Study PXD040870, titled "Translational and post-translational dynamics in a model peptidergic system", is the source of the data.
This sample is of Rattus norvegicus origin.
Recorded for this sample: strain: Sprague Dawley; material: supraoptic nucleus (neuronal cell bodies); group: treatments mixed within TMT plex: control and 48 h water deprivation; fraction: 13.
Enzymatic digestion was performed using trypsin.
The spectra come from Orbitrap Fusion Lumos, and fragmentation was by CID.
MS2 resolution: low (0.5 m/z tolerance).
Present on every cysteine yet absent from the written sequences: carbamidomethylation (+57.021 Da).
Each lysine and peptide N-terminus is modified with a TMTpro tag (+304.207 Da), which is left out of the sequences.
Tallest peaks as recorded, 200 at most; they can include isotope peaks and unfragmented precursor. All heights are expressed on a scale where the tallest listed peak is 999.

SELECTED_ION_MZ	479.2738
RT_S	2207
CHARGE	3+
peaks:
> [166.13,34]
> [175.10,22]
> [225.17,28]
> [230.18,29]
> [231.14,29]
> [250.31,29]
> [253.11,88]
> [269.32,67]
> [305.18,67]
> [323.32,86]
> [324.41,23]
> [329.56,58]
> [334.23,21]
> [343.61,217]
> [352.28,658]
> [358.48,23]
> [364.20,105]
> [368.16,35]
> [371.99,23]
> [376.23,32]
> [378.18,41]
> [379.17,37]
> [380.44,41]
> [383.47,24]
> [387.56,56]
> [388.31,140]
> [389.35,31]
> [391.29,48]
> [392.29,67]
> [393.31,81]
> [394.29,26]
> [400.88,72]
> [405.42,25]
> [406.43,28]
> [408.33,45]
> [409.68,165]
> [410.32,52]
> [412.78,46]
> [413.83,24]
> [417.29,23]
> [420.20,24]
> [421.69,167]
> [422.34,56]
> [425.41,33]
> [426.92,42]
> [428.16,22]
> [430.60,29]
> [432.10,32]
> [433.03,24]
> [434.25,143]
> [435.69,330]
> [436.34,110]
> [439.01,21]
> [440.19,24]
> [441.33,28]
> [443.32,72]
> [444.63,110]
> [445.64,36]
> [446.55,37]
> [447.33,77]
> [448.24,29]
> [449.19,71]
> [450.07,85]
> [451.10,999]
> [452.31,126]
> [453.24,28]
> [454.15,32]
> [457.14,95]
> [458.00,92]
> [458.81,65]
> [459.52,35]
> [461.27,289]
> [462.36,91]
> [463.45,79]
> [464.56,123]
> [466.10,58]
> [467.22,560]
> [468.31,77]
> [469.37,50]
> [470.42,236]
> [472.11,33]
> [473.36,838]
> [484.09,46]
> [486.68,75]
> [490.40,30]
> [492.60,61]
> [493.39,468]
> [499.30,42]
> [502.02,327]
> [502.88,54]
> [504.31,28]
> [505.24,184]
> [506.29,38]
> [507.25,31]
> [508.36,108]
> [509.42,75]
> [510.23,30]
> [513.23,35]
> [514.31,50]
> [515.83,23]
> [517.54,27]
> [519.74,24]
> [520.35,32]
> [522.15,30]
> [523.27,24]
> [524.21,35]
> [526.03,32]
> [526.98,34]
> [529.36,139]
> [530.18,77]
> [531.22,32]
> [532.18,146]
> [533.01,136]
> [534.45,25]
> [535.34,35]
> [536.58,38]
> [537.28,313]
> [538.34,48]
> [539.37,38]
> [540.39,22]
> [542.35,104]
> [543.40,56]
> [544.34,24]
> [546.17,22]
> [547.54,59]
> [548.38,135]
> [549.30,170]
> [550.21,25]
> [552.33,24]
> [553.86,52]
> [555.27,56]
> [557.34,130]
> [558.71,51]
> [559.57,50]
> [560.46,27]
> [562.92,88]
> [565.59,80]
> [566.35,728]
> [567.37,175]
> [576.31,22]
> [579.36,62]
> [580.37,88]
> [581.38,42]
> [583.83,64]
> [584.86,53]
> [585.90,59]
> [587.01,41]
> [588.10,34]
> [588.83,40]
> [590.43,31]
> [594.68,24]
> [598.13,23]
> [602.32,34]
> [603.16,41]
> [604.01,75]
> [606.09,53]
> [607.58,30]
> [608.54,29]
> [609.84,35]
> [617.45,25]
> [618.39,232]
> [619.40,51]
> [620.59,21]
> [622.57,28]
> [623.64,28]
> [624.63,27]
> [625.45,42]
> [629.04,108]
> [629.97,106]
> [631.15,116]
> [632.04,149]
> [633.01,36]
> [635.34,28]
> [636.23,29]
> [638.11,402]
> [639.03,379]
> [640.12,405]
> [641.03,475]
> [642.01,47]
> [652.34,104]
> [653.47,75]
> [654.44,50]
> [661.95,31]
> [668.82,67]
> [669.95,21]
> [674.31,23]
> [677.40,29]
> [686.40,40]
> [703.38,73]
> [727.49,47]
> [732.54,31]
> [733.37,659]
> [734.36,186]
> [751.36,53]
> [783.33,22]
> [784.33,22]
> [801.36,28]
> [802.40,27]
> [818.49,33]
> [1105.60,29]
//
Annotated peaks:
451.10 → y1 +K
566.35 → y2 +D
703.38 → y3 +H
352.28 → y3²⁺
818.49 → y4 +D
409.68 → y4²⁺
502.02 → y6²⁺ +AI
434.25 → b1 +E
505.24 → b2 +A
618.39 → b3 +I
733.37 → b4 +D
435.69 → b5²⁺ +H
493.39 → b6²⁺ +D
548.38 → y2-H2O
549.30 → y2-NH3
473.36 → parent-H2O³⁺
506.29 → b2 M+1
550.21 → y2-NH3 M+1
567.37 → y2 M+1
619.40 → b3 M+1
734.36 → b4 M+1
Call: EAIDHDK (near certain, 99%)
Modifications: only the fixed ones | Formula: C50[13C]14H104N12[15N]4O20 | Backbone bonds with an ion: 6 of 6 | Source protein: Ribosomal protein S6 kinase (Rps6ka2, A0A8I6AWJ2) | Position in protein: 237-243 | Organism: Rattus norvegicus | Observed mass: 1434.800 Da